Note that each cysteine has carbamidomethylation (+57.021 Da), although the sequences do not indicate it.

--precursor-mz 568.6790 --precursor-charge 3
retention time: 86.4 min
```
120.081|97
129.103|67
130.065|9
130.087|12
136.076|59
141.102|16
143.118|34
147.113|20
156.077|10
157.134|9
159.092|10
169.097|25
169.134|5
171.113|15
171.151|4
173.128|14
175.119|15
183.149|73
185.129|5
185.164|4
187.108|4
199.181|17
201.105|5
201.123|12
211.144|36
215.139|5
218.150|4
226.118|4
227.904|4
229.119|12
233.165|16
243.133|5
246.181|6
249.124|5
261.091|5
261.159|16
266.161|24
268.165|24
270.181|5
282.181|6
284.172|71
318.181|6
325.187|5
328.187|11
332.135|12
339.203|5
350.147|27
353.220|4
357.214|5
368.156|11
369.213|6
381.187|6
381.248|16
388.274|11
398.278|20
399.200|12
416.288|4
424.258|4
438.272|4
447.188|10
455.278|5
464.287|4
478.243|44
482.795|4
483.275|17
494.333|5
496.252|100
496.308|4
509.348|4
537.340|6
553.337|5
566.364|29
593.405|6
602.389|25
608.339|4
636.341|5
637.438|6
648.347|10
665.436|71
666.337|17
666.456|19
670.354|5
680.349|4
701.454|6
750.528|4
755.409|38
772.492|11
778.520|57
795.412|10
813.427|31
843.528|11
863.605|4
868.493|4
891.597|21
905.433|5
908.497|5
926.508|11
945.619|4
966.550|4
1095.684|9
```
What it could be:
1. KLGVPAVLLFGIPN[Deamidated]HK: high, 99%
Monoisotopic mass: 1703.0134 Da
Precursor mass error: +1.0 ppm
Protein: Delta-aminolevulinic acid dehydratase (hemB, Q1D4Z5)
Position in protein: 83-98
Taxon: Myxococcus xanthus
Precursor neutral mass: 1703.015 Da
Stretches of unproven order: K1-V4, P5-A6, F10-G11
Marked peaks:
y4: 496.252
imm F: 120.081
b7: 665.436
y2: 284.172
y1-H2O: 129.103
b8: 778.520
y4-H2O: 478.243
y7: 813.427
b6: 566.364
internal-PN[Deamidated]H: 350.147
y2-H2O: 266.161
internal-VPA: 268.165
b9: 891.597
y1: 147.113
b4: 398.278
b4-NH3: 381.248
b3-H2O++: 141.102
y3: 399.200
y1-NH3: 130.087
y8: 926.508
b11: 1095.684
a7: 637.438
internal-LFG: 318.181
b3-NH3: 282.181
y3-H2O: 381.187
internal-PAVLL: 494.333
internal-GVPA: 325.187
internal-LGV: 270.181
a8: 750.528
a9: 863.605

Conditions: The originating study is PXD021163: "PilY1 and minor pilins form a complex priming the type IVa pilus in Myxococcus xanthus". Organism: Myxococcus xanthus DK 1622. Conditions of this sample: strain: DK1622 derivative. Enzyme: trypsin. MS instrument: Q Exactive.